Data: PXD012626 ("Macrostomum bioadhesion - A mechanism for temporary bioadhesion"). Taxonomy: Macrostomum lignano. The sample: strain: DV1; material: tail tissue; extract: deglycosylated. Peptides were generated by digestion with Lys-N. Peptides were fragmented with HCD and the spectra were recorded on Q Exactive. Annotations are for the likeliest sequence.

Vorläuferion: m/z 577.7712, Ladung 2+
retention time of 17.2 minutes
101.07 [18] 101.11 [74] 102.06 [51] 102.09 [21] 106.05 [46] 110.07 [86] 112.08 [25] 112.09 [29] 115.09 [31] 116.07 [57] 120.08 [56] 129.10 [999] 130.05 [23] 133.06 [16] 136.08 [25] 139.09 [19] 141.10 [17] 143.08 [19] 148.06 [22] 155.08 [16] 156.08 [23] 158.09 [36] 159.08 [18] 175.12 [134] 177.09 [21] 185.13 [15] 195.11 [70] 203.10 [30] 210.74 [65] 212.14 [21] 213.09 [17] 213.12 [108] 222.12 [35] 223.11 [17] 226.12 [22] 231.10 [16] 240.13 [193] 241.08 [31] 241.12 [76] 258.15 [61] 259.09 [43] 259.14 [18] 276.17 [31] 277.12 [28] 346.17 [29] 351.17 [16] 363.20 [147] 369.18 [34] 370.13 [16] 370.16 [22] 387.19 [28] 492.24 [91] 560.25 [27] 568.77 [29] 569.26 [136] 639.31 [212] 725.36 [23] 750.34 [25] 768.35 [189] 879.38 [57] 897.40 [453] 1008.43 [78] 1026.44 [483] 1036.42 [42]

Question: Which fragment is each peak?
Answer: y8+ at 1026.44, y7+ at 897.40, y5+ at 639.31, b2-H2O+ at 240.13, y6+ at 768.35, y3+ at 363.20, parent-NH3++ at 569.26, y1+ at 175.12, y4+ at 492.24, y8-H2O+ at 1008.43, b2-NH3+ at 241.12, a1+ at 101.11, b2+ at 258.15, imm F at 120.08, imm E at 102.06, EE internal at 259.09, y1-NH3+ at 158.09, b3-H2O+ at 369.18, y2+ at 276.17, EE-H2O internal at 241.08, imm R-NH3 at 112.09, parent-H2O++ at 568.77, y3-NH3+ at 346.17, b3+ at 387.19, EF internal at 277.12, y6-H2O+ at 750.34, b3-NH3+ at 370.16, y2-NH3+ at 259.14, EE-CO internal at 231.10

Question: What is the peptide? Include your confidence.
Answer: KEEEFESTR
Reliability: very strong
Other contenders: none

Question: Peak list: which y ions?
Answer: y1, y2, y3, y4, y5, y6, y7 and y8.

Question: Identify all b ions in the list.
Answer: b2 and b3.

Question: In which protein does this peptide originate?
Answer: Paramyosin (A0A1I8JI03), residues 1605 to 1613; the same sequence is also encoded elsewhere (other genes: 10).